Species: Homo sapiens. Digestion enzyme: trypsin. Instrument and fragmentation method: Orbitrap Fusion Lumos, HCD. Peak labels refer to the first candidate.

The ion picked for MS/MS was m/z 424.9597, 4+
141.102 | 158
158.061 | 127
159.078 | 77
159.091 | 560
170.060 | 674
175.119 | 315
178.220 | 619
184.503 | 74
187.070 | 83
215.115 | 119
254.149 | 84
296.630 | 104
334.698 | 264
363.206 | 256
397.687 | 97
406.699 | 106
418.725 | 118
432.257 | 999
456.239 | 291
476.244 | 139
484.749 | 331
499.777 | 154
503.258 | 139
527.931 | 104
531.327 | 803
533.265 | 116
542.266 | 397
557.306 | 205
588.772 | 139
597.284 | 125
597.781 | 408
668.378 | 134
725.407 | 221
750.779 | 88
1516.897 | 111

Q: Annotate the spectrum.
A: 175.119 [y1+ +R]; 432.257 [y4+ +GTV]; 531.327 [y5+ +V]; 668.378 [y6+ +H]; 334.698 [y6++]; 725.407 [y7+ +G]; 363.206 [y7++]; 456.239 [y9++ +GE]; 484.749 [y10++ +G]; 542.266 [y11++ +D]; 418.725 [y8-H2O++]; 476.244 [y10-NH3++]; 533.265 [y11-H2O++]; 597.781 [y12-NH3++]; 597.284 [b4-NH3+]; 159.078 [GT internal]; 187.070 [GE internal]; 159.091 [imm. W]

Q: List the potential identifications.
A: WGK(gg)QDGGEGHVGTVR, probability 0.99

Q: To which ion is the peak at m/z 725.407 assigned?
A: m/z 725.407 is identified as y7+, representing the last 7 residues (GHVGTVR), charge 1+.